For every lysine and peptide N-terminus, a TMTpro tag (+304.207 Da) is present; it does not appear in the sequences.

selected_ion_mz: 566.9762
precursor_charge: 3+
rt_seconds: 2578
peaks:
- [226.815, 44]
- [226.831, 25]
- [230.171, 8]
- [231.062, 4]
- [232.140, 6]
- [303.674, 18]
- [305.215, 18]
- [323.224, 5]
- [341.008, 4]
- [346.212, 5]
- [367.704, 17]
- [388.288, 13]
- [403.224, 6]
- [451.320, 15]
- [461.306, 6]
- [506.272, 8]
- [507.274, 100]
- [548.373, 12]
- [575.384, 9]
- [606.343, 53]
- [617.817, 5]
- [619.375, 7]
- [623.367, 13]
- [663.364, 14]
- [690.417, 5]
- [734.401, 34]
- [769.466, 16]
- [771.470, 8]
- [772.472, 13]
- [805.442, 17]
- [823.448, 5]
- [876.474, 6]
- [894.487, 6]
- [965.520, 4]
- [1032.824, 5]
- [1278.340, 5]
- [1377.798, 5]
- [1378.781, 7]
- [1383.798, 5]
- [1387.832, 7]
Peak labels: 823.448 (y(5)); 894.487 (y(6)); 965.520 (y(7)); 507.274 (b(2)); 606.343 (b(3)); 734.401 (b(4)); 805.442 (b(5)); 876.474 (b(6)); 403.224 (y(5)-H2O++); 231.062 (int(DD)); 575.384 (int(AAK)); 619.375 (int(AKD)); 663.364 (int(KDD)); 305.215 (tag ion)
Candidate peptides:
- SDVQAAKDDAA, probability 99%
Modified residues: only the fixed ones; Chemical formula: C59[13C]14H121N15[15N]4O26; Calculated mass: 1697.9081 Da; Matched intensity: 50%; Bonds covered: 5 of 10; Peptide ends: one end was not made by the enzyme; Stretches of unproven order: S1-D2, K7-A11

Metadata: Protease used: trypsin. These spectra were measured on Orbitrap Fusion Lumos.